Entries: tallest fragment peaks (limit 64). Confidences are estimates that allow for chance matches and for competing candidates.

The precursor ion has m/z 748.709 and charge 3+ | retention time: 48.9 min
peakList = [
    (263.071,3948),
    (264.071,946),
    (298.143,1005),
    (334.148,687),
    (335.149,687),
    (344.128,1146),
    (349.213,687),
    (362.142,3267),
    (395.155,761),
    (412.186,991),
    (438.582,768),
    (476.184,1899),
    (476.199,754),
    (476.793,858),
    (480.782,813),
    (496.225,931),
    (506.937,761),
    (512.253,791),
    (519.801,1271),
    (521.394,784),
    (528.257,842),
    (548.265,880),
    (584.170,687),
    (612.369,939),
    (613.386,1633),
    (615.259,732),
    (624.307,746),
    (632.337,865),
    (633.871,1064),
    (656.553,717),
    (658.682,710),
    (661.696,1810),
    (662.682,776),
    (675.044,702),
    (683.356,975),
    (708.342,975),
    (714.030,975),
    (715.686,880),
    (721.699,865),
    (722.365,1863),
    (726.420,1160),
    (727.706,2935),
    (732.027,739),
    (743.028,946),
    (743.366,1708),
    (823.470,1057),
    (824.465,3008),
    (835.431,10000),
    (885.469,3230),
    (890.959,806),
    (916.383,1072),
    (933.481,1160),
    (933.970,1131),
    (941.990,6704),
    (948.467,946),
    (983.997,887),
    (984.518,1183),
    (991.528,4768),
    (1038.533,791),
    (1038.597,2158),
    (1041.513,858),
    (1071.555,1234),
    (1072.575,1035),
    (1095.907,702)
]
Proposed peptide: DM[Oxidation]VNVC[Propionamide]ETNLSKPNPPSLAK, probable, 90%
Modified residues: oxidation on M2 and propionamide on C6
Monoisotopic mass: 2243.0926 Da
Explained intensity: 48%
Backbone bonds with an ion: 8 of 19
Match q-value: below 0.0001
From protein: Protein mono-ADP-ribosyltransferase PARP4 (PARP4, Q9UKK3)
Organism: Homo sapiens
Neutral mass: 2243.105 Da
Matched peaks:
| m/z | ion |
|---|---|
| 612.369 | y(6) |
| 726.420 | y(7) |
| 823.470 | y(8) |
| 1038.597 | y(10) |
| 519.801 | y(10)^2 |
| 835.431 | y(15)^2 |
| 941.990 | y(17)^2 |
| 991.528 | y(18)^2 |
| 263.071 | b(2) |
| 362.142 | b(3) |
| 476.184 | b(4) |
| 933.481 | y(17)-NH3^2 |
| 298.143 | b(3)-CH4SO |
| 344.128 | b(3)-H2O |
| 412.186 | b(4)-CH4SO |
| 334.148 | a(3) |
| 743.028 | p-NH3^3 |
| 743.366 | p-NH3^3+i |

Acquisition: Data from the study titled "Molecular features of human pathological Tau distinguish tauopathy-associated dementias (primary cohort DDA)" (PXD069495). Source species: Homo sapiens. Conditions of this sample: material: cerebral cortex; clinical group: Alzheimer disease; extract: sarkosyl-insoluble fraction. The enzyme used for digestion was trypsin. Spectra were acquired on timsTOF Pro.